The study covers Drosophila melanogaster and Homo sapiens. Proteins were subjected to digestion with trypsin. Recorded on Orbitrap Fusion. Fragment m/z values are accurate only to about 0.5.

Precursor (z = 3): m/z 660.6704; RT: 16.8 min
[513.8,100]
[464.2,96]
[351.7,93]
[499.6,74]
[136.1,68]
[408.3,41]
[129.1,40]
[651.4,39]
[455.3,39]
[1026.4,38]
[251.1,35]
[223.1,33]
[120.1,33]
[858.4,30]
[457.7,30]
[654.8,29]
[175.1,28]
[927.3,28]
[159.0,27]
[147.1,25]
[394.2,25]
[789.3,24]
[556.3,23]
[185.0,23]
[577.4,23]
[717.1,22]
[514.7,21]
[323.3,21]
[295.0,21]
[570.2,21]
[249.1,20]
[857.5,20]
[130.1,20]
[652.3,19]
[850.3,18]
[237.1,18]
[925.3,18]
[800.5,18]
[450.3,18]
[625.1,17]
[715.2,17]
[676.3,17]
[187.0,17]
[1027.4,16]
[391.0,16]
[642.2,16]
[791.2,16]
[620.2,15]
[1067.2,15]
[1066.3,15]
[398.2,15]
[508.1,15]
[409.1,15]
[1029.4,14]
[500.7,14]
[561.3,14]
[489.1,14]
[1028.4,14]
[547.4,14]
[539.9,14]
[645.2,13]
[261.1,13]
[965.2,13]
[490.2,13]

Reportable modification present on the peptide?
No modification to report.

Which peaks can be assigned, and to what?
129.1  y1-H2O
147.1  y1
223.1  a2
251.1  b2
261.1  y2
323.3  b6²⁺
351.7  b7²⁺
408.3  b8²⁺
457.7  b9²⁺
508.1  b5 or b10²⁺
539.9  y16³⁺
645.2  b6
654.8  p-H2O³⁺
789.3  b15²⁺

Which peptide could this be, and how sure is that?
HLLGSHGLVTSSMQEAANK
Posterior probability: 99%
Lower-ranked matches: none in contention

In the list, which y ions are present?
y1, y2 and y16.

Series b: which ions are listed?
b2, b6, b7, b8, b9 and b15.

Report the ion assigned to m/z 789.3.
m/z 789.3 = b15²⁺; the first 15 residues (HLLGSHGLVTSSMQE), charge 2+.